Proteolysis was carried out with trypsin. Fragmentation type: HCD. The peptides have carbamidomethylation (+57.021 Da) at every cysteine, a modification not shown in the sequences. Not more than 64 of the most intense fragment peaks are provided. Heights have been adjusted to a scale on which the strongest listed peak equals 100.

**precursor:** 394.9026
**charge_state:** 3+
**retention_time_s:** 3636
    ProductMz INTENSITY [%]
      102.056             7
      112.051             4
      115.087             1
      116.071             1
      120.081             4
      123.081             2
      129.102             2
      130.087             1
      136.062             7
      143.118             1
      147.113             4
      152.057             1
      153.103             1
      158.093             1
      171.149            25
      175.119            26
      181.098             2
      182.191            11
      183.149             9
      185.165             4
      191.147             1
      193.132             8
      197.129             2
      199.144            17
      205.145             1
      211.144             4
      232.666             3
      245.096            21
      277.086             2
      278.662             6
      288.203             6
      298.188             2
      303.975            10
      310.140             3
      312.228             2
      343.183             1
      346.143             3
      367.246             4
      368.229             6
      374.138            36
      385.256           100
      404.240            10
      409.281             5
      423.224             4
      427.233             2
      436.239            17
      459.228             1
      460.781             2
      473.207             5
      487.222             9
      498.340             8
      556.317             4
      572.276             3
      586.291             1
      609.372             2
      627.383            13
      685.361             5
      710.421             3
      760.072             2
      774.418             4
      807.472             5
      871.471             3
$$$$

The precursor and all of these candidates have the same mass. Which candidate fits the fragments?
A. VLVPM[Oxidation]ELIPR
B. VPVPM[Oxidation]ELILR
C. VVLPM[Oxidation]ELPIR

C. b and y ions with a match: 12 for A, 3 for B and 14 for C.

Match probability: 0.99
Annotation: 102.056 is E immonium, 158.093 is y(1)-NH3, 171.149 is a(2), 175.119 is y(1), 183.149 is internal-LP-CO, 193.132 is y(3)^2+, 199.144 is b(2), 211.144 is internal-LP, 245.096 is internal-PM[Oxidation], 277.086 is internal-M[Oxidation]E, 288.203 is y(2), 312.228 is b(3), 367.246 is y(3)-H2O, 368.229 is y(3)-NH3, 374.138 is internal-PM[Oxidation]E, 385.256 is y(3), 404.240 is y(7)-CH4SO^2+, 409.281 is b(4), 427.233 is y(7)-H2O^2+, 436.239 is y(7)^2+, 487.222 is internal-LPM[Oxidation]E, 498.340 is y(4), 556.317 is b(5), 609.372 is y(5)-H2O, 627.383 is y(5), 685.361 is b(6), 710.421 is y(6)-CH4SO, 774.418 is y(6), 807.472 is y(7)-CH4SO, 871.471 is y(7)